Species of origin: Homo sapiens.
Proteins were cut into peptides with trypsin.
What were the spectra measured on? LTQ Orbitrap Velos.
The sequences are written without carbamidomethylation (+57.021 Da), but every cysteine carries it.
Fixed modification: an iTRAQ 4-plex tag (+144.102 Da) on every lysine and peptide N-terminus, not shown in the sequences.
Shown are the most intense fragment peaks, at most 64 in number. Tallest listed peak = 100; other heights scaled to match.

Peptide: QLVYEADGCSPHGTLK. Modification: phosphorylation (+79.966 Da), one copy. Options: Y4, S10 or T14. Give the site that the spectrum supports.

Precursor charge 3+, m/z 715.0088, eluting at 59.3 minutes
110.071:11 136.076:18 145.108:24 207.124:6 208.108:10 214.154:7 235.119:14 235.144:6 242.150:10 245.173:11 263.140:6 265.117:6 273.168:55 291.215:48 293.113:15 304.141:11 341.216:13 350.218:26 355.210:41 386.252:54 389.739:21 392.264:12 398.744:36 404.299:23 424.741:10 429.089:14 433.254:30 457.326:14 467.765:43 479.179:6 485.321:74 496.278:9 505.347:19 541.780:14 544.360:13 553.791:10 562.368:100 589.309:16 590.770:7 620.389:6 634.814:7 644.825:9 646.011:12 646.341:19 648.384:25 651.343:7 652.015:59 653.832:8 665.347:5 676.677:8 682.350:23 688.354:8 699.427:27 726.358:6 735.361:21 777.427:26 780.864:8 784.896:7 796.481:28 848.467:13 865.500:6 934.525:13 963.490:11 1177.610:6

The location is S10: QLVYEADGCS[Phospho]PHGTLK. A modification at S10 accounts for y6²⁺ at 398.744, y4 at 562.368 and y6 at 796.481, whereas one at T14 does not. S10 accounts for b4 at 648.384, b5 at 777.427 and b6 at 848.467, which Y4 cannot do.

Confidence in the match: very strong, 99%
Fragment matches: y1 (291.215); y2 (404.299); y3 (505.347); y4 (562.368); y5 (699.427); y5²⁺ (350.218); y6 (796.481); y6²⁺ (398.744); y9²⁺ (590.770); b1 (273.168); b2 (386.252); b3 (485.321); b4 (648.384); b5 (777.427); b6 (848.467); b7 (963.490); y4-H2O (544.360); y5-H2O²⁺ (341.216); y6-H2O²⁺ (389.739); y7-H3PO4 (865.500); y7-H3PO4²⁺ (433.254); y9-H3PO4²⁺ (541.780); y11-H3PO4²⁺ (634.814); y13-H3PO4²⁺ (780.864); a1 (245.173); a3 (457.326); a4 (620.389); parent-H3PO4³⁺ (682.350); int(PH-CO) (207.124); int(PH) (235.119); int(VY-CO) (235.144); int(VY) (263.140); int(YE-CO) (265.117); int(YE) (293.113); int(YEAD) (479.179); imm. H (110.071); imm. Y (136.076); cleaved tag (145.108)